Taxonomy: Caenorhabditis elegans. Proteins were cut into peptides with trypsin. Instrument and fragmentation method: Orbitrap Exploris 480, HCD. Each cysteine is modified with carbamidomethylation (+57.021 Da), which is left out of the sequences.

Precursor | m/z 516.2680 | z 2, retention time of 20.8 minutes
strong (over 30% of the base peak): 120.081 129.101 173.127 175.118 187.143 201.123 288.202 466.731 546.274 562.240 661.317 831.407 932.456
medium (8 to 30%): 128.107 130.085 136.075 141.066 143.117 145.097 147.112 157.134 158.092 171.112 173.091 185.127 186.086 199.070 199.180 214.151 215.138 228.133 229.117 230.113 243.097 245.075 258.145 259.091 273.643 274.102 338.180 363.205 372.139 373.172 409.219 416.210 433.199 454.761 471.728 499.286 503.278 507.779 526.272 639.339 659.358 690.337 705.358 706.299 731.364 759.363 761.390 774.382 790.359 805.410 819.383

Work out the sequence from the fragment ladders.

The precursor has m/z 516.2680 and charge 2+, which gives a neutral mass of 1030.521 Da.

y ladder, starting at 19.018 for water plus a proton, read from the C-terminus:
y1 175.118: +156.100 = R
y2 338.180: +163.062 = Y
y3 409.219: +71.039 = A
y4 546.274: +137.055 = H
y5 659.358: +113.084 = L/I
y6 774.382: +115.024 = D
y7 831.407: +57.025 = G
y8 932.456: +101.049 = T
Step from the last y ion to MH+: 99.07 = V

We read the b series from the N-terminus, starting from a proton (1.007):
b2 201.123: +200.116 = a gap that may be L/I + S, or T + V (this step gives no order)
b3 258.145: +57.022 = G
b4 373.172: +115.027 = D

matched_peptide = VTGDIHAYR; calculated_mass = 1030.520 Da. The masses do not tell L from I, so that choice is not read from the ladders.

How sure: 99%
Explained peaks: 136.075 [immonium Y] | 158.092 [y1-NH3] | 173.127 [a2] | 175.118 [y1] | 201.123 [b2] | 229.117 [internal DI] | 258.145 [b3] | 273.643 [y4++] | 274.102 [internal TGD] | 338.180 [y2] | 373.172 [b4] | 409.219 [y3] | 416.210 [y7++] | 466.731 [y8++] | 546.274 [y4] | 659.358 [y5] | 774.382 [y6] | 831.407 [y7] | 932.456 [y8]